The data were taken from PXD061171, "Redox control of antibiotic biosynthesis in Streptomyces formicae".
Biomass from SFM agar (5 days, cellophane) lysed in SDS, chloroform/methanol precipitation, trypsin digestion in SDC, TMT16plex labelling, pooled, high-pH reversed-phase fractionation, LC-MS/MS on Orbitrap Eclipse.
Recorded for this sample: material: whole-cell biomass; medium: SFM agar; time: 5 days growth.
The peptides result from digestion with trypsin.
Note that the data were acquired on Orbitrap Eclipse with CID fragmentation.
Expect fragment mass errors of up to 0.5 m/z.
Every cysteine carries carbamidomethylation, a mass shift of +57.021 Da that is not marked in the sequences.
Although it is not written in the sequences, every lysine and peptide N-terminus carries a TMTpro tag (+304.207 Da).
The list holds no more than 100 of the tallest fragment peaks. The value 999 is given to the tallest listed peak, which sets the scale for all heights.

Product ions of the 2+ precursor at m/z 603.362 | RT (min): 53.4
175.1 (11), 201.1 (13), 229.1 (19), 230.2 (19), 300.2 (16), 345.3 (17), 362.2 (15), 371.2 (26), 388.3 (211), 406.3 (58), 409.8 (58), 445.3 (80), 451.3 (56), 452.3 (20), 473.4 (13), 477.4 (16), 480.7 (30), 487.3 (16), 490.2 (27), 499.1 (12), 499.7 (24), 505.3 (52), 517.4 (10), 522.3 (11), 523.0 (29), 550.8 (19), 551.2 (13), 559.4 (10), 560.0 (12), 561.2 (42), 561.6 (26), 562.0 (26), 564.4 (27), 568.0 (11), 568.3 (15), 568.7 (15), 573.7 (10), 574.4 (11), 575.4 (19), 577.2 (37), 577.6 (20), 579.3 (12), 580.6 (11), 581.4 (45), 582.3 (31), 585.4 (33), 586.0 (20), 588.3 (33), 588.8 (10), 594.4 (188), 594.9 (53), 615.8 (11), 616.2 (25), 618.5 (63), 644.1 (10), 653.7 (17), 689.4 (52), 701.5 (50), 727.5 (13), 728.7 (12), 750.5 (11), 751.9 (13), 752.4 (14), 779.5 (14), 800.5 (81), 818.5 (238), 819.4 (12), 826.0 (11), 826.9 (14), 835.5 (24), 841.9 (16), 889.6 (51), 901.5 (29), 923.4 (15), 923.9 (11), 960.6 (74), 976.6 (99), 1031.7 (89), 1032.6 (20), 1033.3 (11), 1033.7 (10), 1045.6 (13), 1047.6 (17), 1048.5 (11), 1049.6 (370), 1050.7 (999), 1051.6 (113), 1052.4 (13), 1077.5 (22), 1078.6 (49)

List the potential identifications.
TVIAEAAAR
Estimated confidence: 99%

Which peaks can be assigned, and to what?
* 388.3 = y4
* 588.3 = y6 +AE
* 701.5 = y7 +I
* 800.5 = y8 +V
* 406.3 = b1 +T
* 505.3 = b2 +V
* 618.5 = b3 +I
* 689.4 = b4 +A
* 818.5 = b5 +E
* 889.6 = b6 +A
* 960.6 = b7 +A
* 1031.7 = b8 +A
* 371.2 = y4-NH3
* 594.4 = parent-H2O²⁺
* 819.4 = b5 isotope
* 1032.6 = b8 isotope

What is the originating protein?
Oxidoreductase (KY5_6677, A0A291QJS7), residues 203 to 211.